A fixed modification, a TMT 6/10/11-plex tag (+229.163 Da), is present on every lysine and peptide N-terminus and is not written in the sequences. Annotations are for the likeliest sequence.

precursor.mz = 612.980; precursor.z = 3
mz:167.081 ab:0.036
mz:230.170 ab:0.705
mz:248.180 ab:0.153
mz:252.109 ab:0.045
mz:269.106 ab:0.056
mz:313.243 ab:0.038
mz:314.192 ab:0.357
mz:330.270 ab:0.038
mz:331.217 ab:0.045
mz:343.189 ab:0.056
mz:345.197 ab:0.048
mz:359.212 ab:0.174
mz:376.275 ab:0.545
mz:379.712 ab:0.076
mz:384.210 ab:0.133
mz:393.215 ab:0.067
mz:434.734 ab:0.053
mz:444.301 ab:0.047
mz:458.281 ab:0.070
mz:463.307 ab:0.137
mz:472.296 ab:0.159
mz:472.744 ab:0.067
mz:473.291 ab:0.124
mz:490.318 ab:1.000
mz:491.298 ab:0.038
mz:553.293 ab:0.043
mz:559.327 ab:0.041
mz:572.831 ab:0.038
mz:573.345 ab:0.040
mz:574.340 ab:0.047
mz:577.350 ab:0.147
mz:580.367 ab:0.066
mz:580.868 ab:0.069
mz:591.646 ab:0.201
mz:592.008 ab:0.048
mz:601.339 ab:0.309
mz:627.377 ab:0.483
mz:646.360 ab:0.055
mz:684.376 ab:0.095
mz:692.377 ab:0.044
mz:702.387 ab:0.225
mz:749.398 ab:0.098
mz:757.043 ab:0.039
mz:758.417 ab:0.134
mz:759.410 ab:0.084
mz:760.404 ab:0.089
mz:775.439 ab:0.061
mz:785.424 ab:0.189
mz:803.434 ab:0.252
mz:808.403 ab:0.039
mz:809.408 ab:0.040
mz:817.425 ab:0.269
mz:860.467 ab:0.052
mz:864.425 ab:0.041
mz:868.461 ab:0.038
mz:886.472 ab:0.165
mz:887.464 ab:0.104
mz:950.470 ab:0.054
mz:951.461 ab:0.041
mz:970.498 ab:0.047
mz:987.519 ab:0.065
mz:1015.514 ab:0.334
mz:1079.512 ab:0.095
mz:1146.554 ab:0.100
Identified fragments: 376.275 -> y1+ +K, 490.318 -> y2+ +N, 627.377 -> y3+ +H, 314.192 -> y3++, 758.417 -> y4+ +M, 379.712 -> y4++, 887.464 -> y5+ +E, 359.212 -> b1+ +E, 472.296 -> b2+ +I, 601.339 -> b3+ +E, 702.387 -> b4+ +T, 803.434 -> b5+ +T, 950.470 -> b6+ +M[+15.9949], 1079.512 -> b7+ +E, 473.291 -> y2-NH3+, 970.498 -> y6-CH4SO+, 684.376 -> b4-H2O+, 785.424 -> b5-H2O+, 886.472 -> b6-CH4SO+, 1015.514 -> b7-CH4SO+, 1146.554 -> b8-CH4SO+, 331.217 -> a1+, 444.301 -> a2+, 573.345 -> a3+, 775.439 -> a5+, 591.646 -> p-CH4SO+++, 252.109 -> HN internal, 269.106 -> MH internal, 230.170 -> cleaved tag
ID: EIETTM[+15.9949]EMHNK
Confidence in the match: very high, 99%
Close rivals: none close
Modifications: oxidation on M6 | Molecular formula: C71[13C]8H131N17[15N]2O26S2 | Calculated mass: 1835.9163 Da | Precursor neutral mass: 1835.918 Da | Stretches of unproven order: none

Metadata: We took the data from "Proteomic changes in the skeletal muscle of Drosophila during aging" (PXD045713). Species: Drosophila melanogaster. Recorded for this sample: run type: fraction series; strain: w1118; material: thorax (skeletal muscle), male; mixed conditions: age 1 week and 8 weeks; fraction: 6. Peptides were generated by digestion with trypsin. These are HCD spectra acquired on Orbitrap Fusion.